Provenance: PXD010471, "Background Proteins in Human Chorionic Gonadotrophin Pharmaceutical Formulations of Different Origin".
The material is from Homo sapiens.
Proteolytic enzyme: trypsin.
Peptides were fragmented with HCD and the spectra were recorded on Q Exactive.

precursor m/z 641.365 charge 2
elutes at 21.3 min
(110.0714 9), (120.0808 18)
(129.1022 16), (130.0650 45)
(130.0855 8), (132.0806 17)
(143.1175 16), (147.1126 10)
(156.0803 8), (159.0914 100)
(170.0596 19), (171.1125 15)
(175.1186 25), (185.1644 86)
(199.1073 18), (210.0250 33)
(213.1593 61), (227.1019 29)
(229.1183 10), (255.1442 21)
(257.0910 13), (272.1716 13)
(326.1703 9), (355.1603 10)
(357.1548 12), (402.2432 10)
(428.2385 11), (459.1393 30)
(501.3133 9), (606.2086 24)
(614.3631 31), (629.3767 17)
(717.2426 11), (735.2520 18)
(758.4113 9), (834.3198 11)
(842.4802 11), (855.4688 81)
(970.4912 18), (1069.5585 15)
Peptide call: VLVDPEQVVQR [0.99]
Modifications: none; Chemical formula: C56H96N16O18; Calculated monoisotopic mass: 1280.7089 Da; Matched intensity: 38%; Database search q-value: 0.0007; Residues whose order the peaks leave open: V1-L2, V9-Q10
Peak identities: y1 at 175.1186, a2 at 185.1644, b2 at 213.1593, internal PEQ at 355.1603, y3 at 402.2432, y7^2 at 428.2385, y4 at 501.3133, y5 at 629.3767, y6 at 758.4113, y7 at 855.4688, y8 at 970.4912, y9 at 1069.5585